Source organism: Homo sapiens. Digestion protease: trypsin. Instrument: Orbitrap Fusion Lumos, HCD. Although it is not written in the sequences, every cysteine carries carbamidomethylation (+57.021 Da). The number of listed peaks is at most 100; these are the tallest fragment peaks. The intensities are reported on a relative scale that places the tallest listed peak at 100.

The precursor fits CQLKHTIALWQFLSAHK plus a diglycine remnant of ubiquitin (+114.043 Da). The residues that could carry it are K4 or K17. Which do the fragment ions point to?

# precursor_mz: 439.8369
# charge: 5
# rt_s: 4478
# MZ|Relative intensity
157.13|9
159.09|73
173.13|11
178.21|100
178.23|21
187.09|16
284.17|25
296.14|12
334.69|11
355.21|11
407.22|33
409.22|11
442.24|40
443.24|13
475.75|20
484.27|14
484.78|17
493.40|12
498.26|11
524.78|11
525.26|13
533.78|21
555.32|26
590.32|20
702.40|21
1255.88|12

The modified site is K4, giving CQLK(gg)HTIALWQFLSAHK. Compatible with y2 at 284.17, y4 at 442.24 and y5 at 555.32: K4. Not compatible: K17.

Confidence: very strong
Assignments: [(159.09, "imm. W"), (284.17, "y2"), (296.14, "int SAH"), (355.21, "y3"), (407.22, "y7-NH3++"), (409.22, "int LSAH"), (442.24, "y4"), (498.26, "b7++"), (524.78, "b8-H2O++"), (525.26, "b8-NH3++"), (533.78, "b8++"), (555.32, "y5"), (590.32, "b9++"), (702.40, "y6")]